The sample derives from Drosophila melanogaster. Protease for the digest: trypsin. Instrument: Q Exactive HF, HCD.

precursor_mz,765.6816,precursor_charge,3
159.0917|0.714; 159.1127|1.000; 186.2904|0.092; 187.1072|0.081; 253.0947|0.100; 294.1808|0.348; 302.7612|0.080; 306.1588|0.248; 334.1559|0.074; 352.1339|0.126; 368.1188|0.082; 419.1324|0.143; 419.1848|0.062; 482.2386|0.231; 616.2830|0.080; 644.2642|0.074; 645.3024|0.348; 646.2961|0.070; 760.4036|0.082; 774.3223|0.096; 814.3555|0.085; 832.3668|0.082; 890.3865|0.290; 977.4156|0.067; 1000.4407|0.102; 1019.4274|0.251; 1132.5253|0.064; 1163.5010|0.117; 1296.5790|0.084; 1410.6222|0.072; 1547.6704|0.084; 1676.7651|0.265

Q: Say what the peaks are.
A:
m/z 159.1127: a2
m/z 159.0917: immonium W
m/z 294.1808: y2
m/z 645.3024: y5
m/z 890.3865: y7
m/z 1019.4274: y8
m/z 306.1588: WF-CO internal
m/z 482.2386: y4
m/z 352.1339: MYG internal
m/z 1163.5010: b9
m/z 1000.4407: b8
m/z 774.3223: y12++
m/z 1547.6704: y12
m/z 368.1188: DHD internal
m/z 187.1072: b2
m/z 334.1559: WF internal
m/z 1410.6222: y11
m/z 1132.5253: y9

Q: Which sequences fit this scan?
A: SVWFLDHDYLENMYGMFK
Certainty: very high